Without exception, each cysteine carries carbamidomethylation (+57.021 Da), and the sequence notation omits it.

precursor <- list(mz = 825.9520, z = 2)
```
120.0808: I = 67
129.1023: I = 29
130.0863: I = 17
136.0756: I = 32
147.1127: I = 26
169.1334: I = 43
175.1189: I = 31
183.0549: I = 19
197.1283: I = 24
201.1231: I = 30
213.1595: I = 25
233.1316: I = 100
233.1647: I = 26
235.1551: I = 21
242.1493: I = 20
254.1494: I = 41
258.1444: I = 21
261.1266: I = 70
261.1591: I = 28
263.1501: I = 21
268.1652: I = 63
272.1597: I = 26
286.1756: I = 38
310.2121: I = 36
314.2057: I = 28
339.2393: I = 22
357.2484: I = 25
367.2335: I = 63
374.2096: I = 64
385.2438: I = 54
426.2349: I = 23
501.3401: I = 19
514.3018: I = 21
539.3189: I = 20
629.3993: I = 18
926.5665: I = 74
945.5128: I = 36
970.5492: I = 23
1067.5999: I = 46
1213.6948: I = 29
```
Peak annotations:
120.0808: imm F
129.1023: y(1)-18
130.0863: y(1)-17
147.1127: y(1)
197.1283: b(2)-64
233.1316: a(2)
258.1444: y(2)-17
261.1266: b(2)
310.2121: b(3)-64
367.2335: b(4)-64
374.2096: b(3)
426.2349: internal-PSIQ
501.3401: y(4)
514.3018: b(5)-64
539.3189: internal-PSIQL
629.3993: y(5)
926.5665: y(8)
1213.6948: y(11)-64
Ranking:
- M[Oxidation]LLGFM[Oxidation]PSIQLLQK, probability 0.90
Elemental formula: C75H127N17O20S2
Theoretical neutral mass: 1649.8885 Da
Precursor mass error: +0.6 ppm
Matched intensity: 51%
Cleavages seen: 6 of 13
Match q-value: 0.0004
Protein: PCI domain-containing protein 2 homolog (LOC118268151, A0A2H1V6H7)
Neutral mass: 1649.889 Da

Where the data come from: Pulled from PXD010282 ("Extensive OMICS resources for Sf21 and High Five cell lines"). The study covers Spodoptera frugiperda and Trichoplusia ni. Conditions of this sample: strain: Sf21; material: cells; extract: tryptic peptides, high pH reversed-phase prefractionated; method: MaxQuant Andromeda peak list, HCD FTMS. Proteins were subjected to digestion with trypsin. Fragment peaks have been charge-reduced to 1+ wherever their charge could be determined.